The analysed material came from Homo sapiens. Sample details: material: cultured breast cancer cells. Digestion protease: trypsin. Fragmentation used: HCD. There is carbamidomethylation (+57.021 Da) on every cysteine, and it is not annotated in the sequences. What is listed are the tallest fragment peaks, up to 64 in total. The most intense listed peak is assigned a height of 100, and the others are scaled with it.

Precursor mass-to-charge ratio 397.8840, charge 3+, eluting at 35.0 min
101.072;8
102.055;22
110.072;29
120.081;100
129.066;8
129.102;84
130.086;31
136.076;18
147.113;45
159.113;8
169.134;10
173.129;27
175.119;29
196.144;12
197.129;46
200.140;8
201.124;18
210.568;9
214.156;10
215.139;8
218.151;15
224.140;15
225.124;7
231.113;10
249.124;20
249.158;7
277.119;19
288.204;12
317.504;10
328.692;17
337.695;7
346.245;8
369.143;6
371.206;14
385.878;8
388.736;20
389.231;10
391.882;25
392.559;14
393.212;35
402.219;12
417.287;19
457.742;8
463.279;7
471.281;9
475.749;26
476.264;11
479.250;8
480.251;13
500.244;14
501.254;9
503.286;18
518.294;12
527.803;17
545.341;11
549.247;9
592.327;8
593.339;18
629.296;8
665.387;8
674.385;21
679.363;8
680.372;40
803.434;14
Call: QLFEEQAKAK 0.99
Theoretical neutral mass: 1190.6295 Da
Precursor error: +0.5 ppm
From protein: Lysine--tRNA ligase (KARS1, Q15046)
Measured neutral mass: 1190.630 Da
Order not shown by the fragments: Q1-L2
Labelled peaks:
  120.081 immonium F
  129.102 y1-H2O
  147.113 y1
  393.212 y7-H2O++
  130.086 y1-NH3
  475.749 y8++
  391.882 prec-H2O+++
  102.055 immonium E
  674.385 y6
  249.124 int(FE-CO)
  417.287 y4
  277.119 int(FE)
  201.124 y2-NH3
  328.692 y6-H2O++
  224.140 b2-H2O
  218.151 y2
  803.434 y7
  500.244 b4-H2O
  371.206 b3-H2O
  402.219 y7++
  545.341 y5
  214.156 a2
  317.504 y8+++
  200.140 y2-H2O
  629.296 b5-H2O
  101.072 a1
  346.245 y3
  337.695 y6++
  225.124 b2-NH3